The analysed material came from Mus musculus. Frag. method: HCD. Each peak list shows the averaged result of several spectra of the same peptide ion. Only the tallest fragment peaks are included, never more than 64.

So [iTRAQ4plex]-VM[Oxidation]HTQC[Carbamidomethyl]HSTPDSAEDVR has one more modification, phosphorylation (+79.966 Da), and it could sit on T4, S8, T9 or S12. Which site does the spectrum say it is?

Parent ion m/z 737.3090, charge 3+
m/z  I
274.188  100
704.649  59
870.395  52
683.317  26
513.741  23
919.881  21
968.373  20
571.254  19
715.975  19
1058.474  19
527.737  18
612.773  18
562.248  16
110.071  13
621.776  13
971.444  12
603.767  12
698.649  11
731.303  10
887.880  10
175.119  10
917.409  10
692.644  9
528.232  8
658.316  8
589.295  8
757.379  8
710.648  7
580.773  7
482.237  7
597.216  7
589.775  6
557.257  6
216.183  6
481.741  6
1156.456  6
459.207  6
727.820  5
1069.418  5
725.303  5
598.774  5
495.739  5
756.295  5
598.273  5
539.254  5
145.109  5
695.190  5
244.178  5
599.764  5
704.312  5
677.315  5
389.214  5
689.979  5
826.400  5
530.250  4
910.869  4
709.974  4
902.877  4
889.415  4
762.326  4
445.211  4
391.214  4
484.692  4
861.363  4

Answer: S12 ([iTRAQ4plex]-VM[Oxidation]HTQC[Carbamidomethyl]HSTPDS[Phospho]AEDVR). There is a fit between b(9)(2+) at 621.776, b(11)(2+) at 727.820 and y(8) at 968.373 and S12, and none between b(9)(2+) at 621.776, b(11)(2+) at 727.820 and y(8) at 968.373 and T9. Evidence: b(8)(2+) at 571.254, b(9)(2+) at 621.776 and y(8) at 968.373. Fits S12. Does not fit S8. A modification at S12 accounts for b(7)(2+) at 527.737, b(8)(2+) at 571.254 and y(8) at 968.373, whereas one at T4 does not.

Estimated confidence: 99%
Labelled peaks:
175.12: y(1)
274.19: y(2)
389.21: y(3)
589.30: y(5)
756.30: y(6)
968.37: y(8)
484.69: y(8)(2+)
1069.42: y(9)
1156.46: y(10)
244.18: b(1)
391.21: b(2)
757.38: b(5)
917.41: b(6)
459.21: b(6)(2+)
527.74: b(7)(2+)
571.25: b(8)(2+)
621.78: b(9)(2+)
727.82: b(11)(2+)
658.32: y(6)-H3PO4
870.40: y(8)-H3PO4
971.44: y(9)-H3PO4
1058.47: y(10)-H3PO4
598.27: y(11)-H3PO4(2+)
861.36: y(15)-H3PO4(2+)
562.25: b(8)-H2O(2+)
612.77: b(9)-H2O(2+)
762.33: b(12)-H3PO4(2+)
919.88: b(15)-H3PO4(2+)
216.18: a(1)
889.42: a(6)
704.65: parent-H3PO4(3+)
715.98: parent-CH4SO(3+)
731.30: parent-H2O(3+)
695.19: internal PDS[Phospho]AED
110.07: imm H
145.11: whole tag
528.23: b(7)(2+) M+1
598.77: y(11)-H3PO4(2+) M+1